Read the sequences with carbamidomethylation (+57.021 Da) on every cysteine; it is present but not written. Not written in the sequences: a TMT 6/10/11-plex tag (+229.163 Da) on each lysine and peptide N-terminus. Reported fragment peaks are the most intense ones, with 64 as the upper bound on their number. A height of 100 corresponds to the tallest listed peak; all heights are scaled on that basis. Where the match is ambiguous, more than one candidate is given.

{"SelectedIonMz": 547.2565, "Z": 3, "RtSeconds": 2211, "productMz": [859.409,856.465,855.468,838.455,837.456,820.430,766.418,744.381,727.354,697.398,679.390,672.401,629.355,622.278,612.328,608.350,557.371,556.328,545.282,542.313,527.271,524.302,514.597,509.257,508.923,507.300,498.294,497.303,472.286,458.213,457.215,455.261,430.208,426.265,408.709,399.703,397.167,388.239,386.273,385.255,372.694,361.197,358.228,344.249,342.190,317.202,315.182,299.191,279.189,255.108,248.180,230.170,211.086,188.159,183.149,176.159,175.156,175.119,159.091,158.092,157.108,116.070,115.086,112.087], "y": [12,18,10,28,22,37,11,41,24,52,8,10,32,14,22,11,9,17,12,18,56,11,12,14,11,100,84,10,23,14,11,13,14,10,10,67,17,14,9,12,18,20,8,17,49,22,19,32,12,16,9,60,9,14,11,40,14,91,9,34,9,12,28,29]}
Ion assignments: 175.119: y1; 361.197: y2; 386.273: b1; 629.355: b4; 315.182: b4++; 744.381: b5; 372.694: b5++; 859.409: b6; 430.208: b6++; 157.108: y1-H2O; 158.092: y1-NH3; 527.271: y4-H3PO4; 342.190: y5-H3PO4++; 399.703: y6-H3PO4++; 457.215: y7-H3PO4++; 426.265: b2-NH3; 497.303: b3-NH3; 612.328: b4-NH3; 727.354: b5-NH3; 514.597: precursor-H3PO4+++; 112.087: imm. R-NH3; 159.091: imm. W; 230.170: cleaved tag
Peptide: RGADDDRPS(ph)WR
How sure: 0.99
Intensity explained: 44% | Cleavages seen: 6 of 10 | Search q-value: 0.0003 | From protein: Eukaryotic translation initiation factor 3 subunit A (EIF3A, Q14152) | Location: 980-990 | Protein's organism: Homo sapiens | Precursor neutral mass: 1638.748 Da | Order not fixed by the main ion series: G2-D4, R7-S9

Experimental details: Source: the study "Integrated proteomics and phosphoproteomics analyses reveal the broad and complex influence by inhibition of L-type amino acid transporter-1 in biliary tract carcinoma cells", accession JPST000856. Sample species: Homo sapiens. Conditions of this sample: strain: KKU-100; material: biliary tract cancer cells; extract: IMAC phosphopeptide enrichment. Digestion of the proteins employed trypsin. Source instrument: Q Exactive.